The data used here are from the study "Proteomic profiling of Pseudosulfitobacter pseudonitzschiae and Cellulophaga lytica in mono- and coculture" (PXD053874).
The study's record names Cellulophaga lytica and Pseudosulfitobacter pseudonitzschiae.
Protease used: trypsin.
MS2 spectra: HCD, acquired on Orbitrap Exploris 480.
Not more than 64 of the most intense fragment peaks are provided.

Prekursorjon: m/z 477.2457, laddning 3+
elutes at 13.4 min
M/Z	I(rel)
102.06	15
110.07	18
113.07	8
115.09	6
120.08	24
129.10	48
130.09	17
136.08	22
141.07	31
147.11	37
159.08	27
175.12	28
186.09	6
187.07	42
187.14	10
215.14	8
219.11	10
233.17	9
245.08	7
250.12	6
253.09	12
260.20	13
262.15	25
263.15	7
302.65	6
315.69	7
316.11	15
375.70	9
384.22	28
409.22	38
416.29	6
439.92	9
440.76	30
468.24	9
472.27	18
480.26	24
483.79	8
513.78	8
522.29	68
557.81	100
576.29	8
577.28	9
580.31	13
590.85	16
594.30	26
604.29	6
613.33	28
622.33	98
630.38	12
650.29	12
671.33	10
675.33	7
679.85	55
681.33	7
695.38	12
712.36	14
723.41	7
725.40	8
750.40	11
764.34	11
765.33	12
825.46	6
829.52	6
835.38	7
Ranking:
#1 ADEAYIHGRIER, 99%
Monoisotopic mass: 1428.7110 Da
Precursor mass error: +3.0 ppm
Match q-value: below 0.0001
From protein: Uncharacterized protein (Celly_0443, F0R9F6)
Neutral mass: 1428.715 Da
Residues whose order the peaks leave open: G8-E11
Fragment assignments:
imm. E 102.06
imm. H 110.07
imm. Y 136.08
a2 159.08
y1 175.12
b2 187.07
int(DE) 245.08
y5++ 315.69
b3 316.11
y6-NH3++ 375.70
y6++ 384.22
y7++ 440.76
y8-NH3++ 513.78
y8++ 522.29
y9++ 557.81
y10++ 622.33
y11-NH3++ 671.33
y11++ 679.85
y6-NH3 750.40